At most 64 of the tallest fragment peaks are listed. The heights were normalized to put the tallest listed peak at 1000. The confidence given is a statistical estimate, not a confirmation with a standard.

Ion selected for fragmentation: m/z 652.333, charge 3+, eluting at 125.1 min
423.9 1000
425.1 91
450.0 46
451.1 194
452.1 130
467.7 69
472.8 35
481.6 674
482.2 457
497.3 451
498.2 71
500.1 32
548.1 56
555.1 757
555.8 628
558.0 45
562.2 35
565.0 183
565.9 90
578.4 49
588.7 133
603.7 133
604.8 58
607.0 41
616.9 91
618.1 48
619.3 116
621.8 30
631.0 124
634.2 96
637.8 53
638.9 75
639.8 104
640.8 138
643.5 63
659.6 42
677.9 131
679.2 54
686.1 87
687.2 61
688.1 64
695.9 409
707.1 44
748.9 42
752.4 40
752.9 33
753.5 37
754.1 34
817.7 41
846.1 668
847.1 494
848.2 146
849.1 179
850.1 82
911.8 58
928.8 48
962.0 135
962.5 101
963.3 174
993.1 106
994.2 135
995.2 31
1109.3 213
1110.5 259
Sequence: (+304.21)-QTAEDIFPAIDQM(+15.99)R
Confidence: 0.99
Other candidates: none
Modified residues: a TMTpro tag on the N-terminus and oxidation on M13
Matched intensity: 52%
Bond coverage: 7 of 13
Fragment assignments:
| m/z | ion |
|---|---|
| 423.9 | y7 2+ |
| 425.1 | b5 2+ |
| 450.0 | y3 |
| 481.6 | b6 2+ |
| 497.3 | y8 2+ |
| 555.1 | b7 2+ |
| 565.0 | y4 |
| 565.9 | y4 isotope |
| 603.7 | b8 2+ |
| 677.9 | y5 |
| 695.9 | b10 2+ |
| 846.1 | y7 |
| 849.1 | b5 |
| 850.1 | b5 isotope |
| 962.0 | b6 |
| 993.1 | y8 |
| 1109.3 | b7 |

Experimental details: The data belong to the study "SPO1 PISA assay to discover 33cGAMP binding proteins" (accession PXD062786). Source organism: Bacillus phage SPO1. Sample details: material: phage-infected cell lysate; extract: soluble protein after heat treatment (PISA); multiplexed conditions: buffer control, 3′3′-cGAMP 200 µM, 3′3′-cGG 200 µM; heat gradient 48–58 °C. The peptides come from proteins digested with trypsin. Recorded with CID fragmentation (instrument: Orbitrap Eclipse). Fragment tolerance: 0.5 m/z.